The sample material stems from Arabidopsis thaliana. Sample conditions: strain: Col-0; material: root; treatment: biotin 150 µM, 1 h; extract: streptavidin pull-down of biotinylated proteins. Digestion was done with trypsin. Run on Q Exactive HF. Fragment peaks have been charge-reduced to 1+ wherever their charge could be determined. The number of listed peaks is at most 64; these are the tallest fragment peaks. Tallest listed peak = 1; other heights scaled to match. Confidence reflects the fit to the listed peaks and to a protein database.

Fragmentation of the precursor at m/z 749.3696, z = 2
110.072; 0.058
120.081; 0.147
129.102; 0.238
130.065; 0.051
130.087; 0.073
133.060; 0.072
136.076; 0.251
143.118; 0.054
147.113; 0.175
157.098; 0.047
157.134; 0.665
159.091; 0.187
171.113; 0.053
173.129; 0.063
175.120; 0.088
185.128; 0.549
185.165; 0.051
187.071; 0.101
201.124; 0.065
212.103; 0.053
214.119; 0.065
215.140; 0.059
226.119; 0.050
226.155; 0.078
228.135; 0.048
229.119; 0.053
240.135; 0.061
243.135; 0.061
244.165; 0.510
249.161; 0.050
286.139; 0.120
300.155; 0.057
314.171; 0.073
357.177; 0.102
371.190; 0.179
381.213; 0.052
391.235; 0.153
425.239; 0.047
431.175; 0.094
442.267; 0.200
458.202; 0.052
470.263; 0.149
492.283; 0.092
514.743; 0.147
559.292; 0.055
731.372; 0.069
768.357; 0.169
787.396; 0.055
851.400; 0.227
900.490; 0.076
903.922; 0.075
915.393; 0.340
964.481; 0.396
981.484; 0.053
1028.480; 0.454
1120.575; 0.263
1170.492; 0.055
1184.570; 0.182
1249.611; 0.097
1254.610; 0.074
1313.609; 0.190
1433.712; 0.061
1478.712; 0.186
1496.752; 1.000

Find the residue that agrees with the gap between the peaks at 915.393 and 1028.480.
Difference 113.087, in line with leucine or isoleucine (L/I) (residue mass 113.084).

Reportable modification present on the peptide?
Yes. Modification list: oxidation on M7 and oxidation on M8.

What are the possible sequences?
ALEGVIM(+15.99)M(+15.99)ETFPK
Reliability: 99%

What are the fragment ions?
a2 157.134
b2 185.128
y2 244.165
y8 1028.480
y8-CH4SO 964.481
y7 915.393
y10-CH4SO 1120.575
y1-H2O 129.102
y7-CH4SO 851.400
a5 442.267
y11 1313.609
y10 1184.570
b4 371.190
y1 147.113
y6 768.357
y3 391.235
b5 470.263
y8^2+ 514.743
imm. F 120.081
EGV internal 286.139
EG internal 187.071
y11-CH4SO 1249.611
y4 492.283
y2-H2O 226.155
b3 314.171
y1-NH3 130.087
LE internal 243.135
LE-CO internal 215.140
LEG internal 300.155
y7^2+ 458.202
GV internal 157.098

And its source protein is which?
Exosome complex component RRP41-like (RRP41L, A2RVK7), residues 121 to 133.

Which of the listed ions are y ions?
y1, y2, y3, y4, y6, y7, y8, y10 and y11.